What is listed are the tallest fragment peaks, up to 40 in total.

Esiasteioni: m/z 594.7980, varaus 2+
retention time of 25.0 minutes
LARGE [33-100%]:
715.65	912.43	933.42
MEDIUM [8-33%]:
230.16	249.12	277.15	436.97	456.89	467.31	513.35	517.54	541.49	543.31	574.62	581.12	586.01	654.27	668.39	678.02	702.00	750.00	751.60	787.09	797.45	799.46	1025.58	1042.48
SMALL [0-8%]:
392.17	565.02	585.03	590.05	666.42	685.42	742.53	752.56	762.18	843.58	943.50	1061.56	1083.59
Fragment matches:
912.43  y8
249.12  a2
797.45  y7
513.35  y9^2
456.89  y8^2
1042.48  b9
586.01  parent-H2O^2
1025.58  y9
668.39  y6
277.15  b2
943.50  b8
392.17  b3
ID: YLDEGHDIVK
Confidence: 99%
Modifications: none
Chemical formula: C53H81N13O18
Error: -0.7 ppm
Matched intensity: 39%
Bond coverage: 6 of 9
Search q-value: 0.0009
Order not fixed by the main ion series: G5-I8

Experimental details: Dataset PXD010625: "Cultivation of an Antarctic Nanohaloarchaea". The sample: run type: fraction series; organism: Candidatus Nanohaloarchaeum antarcticus with Halorubrum lacusprofundi (enrichment co-culture); material: cells (whole cell protein extract); extract: SDS-PAGE gel slice, in-gel trypsin digest; fraction: gel slice below 52 kDa. Proteins were proteolysed with trypsin. Acquisition was done on Orbitrap Fusion Lumos. Fragments were measured at unit resolution, so match them within 0.5 m/z.